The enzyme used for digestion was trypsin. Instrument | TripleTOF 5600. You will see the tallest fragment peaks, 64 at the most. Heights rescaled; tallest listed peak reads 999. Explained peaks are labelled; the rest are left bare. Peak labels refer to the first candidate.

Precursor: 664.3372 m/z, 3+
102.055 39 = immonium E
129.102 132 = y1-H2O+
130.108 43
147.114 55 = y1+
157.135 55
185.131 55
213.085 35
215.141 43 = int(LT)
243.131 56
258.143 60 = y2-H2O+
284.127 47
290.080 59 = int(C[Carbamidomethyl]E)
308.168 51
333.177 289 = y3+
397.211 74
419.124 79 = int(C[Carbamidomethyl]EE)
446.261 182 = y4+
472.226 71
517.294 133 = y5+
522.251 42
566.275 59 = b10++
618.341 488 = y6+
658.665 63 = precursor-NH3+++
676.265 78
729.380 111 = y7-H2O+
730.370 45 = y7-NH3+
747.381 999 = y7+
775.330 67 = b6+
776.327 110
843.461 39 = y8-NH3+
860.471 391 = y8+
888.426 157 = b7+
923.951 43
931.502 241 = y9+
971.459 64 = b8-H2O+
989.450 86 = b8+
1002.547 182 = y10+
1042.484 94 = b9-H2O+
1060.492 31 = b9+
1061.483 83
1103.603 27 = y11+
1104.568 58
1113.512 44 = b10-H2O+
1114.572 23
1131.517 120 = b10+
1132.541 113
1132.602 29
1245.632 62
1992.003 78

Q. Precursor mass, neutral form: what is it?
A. By the relation M = (m/z − 1.00728) × 3, M is 1989.990 Da.

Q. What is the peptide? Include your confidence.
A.
1. VKC[Carbamidomethyl]EEELTAAIETALGEK (prob. 0.99)

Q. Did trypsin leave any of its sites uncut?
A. 1 altogether: after K2.